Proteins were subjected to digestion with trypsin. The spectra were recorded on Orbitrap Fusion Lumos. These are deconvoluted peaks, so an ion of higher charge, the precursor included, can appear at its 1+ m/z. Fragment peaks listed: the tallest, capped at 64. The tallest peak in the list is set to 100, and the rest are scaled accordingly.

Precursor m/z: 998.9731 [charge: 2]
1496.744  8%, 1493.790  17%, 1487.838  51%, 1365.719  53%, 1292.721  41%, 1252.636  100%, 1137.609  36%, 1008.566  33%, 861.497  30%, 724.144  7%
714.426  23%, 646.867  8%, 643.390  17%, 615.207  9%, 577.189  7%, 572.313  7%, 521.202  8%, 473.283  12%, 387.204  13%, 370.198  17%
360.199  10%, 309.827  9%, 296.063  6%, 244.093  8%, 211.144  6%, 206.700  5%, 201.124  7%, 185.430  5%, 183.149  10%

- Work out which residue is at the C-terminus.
  R, arginine.

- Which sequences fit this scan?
  WSDDQIDEFFAGLLGQR
Estimated confidence: very high, 99%

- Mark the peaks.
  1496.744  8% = n/a, 1493.790  17% = y_13, 1487.838  51% = n/a, 1365.719  53% = y_12, 1292.721  41% = n/a, 1252.636  100% = y_11, 1137.609  36% = y_10, 1008.566  33% = y_9, 861.497  30% = y_8, 724.144  7% = n/a
714.426  23% = y_7, 646.867  8% = n/a, 643.390  17% = y_6, 615.207  9% = b_5-NH3, 577.189  7% = n/a, 572.313  7% = n/a, 521.202  8% = n/a, 473.283  12% = y_4, 387.204  13% = n/a, 370.198  17% = n/a
360.199  10% = y_3, 309.827  9% = n/a, 296.063  6% = n/a, 244.093  8% = int. DQ, 211.144  6% = n/a, 206.700  5% = n/a, 201.124  7% = n/a, 185.430  5% = n/a, 183.149  10% = n/a